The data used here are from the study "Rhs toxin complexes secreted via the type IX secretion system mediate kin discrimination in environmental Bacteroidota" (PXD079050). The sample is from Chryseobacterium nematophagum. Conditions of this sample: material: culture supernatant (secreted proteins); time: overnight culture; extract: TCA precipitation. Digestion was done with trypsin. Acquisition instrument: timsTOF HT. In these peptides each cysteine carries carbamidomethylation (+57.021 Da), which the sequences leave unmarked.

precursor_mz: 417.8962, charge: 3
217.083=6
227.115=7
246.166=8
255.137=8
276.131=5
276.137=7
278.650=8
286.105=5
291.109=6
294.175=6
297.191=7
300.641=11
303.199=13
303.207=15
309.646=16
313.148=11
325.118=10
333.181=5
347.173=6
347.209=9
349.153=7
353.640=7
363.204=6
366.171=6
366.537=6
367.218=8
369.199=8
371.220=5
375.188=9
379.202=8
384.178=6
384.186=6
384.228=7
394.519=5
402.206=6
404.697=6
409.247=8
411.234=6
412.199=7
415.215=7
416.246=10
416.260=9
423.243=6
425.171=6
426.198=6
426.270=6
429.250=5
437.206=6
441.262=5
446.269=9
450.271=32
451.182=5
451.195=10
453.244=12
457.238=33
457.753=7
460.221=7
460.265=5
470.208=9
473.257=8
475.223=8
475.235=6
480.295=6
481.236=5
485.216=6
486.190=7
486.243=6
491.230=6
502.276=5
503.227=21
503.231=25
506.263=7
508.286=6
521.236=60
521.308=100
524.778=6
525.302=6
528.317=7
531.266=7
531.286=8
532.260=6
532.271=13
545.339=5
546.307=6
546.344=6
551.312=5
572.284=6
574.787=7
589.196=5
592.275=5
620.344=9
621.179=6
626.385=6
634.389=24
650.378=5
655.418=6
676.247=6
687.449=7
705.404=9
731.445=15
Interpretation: M[Oxidation]KSASPIAFGVK
Match probability: 0.99
Other contenders: none
Mods: oxidation on M1 | Chemical formula: C56H94N14O16S | Monoisotopic mass: 1250.6693 Da | Bond coverage: 6 of 11 | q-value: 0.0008 | Observed mass: 1250.667 Da
Explained peaks: {"y3": 303.199, "y4": 450.271, "y5": 521.308, "y6": 634.389, "y7": 731.445, "b2": 276.137, "b5": 521.236, "b6++": 309.646, "b5-CH4SO": 457.238, "b5-H2O": 503.227, "b6-H2O++": 300.641, "AFG internal": 276.131, "PIAF internal": 429.250}